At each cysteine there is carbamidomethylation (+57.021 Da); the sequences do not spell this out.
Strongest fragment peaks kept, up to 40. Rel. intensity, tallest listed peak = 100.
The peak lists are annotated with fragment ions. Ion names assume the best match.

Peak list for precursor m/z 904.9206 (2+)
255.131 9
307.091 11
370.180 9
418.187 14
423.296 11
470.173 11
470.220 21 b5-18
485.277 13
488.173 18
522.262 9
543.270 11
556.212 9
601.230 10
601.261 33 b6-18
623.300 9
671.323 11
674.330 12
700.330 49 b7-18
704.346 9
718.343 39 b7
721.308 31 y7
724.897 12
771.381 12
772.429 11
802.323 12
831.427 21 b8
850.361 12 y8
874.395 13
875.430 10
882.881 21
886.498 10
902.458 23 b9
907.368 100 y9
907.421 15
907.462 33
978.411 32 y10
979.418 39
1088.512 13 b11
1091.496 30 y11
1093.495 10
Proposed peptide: DALSTMVLAGESDTGADR
Conf.: good
Modifications: none | Chemical formula: C72H121N21O31S | Theoretical neutral mass: 1807.8258 Da | Matched intensity: 52% | From protein: Carboxypeptidase Q (CCNA_02627, A0A0H3CB13) | Protein's organism: Caulobacter vibrioides | Neutral mass: 1807.827 Da | Order taken from the database: D1-V7, S12-R18

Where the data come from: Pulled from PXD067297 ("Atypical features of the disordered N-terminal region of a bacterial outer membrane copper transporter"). Organism: Caulobacter vibrioides NA1000. Conditions of this sample: strain: NA1000; medium: PYE. The enzyme used for digestion was trypsin. The data come from timsTOF Pro.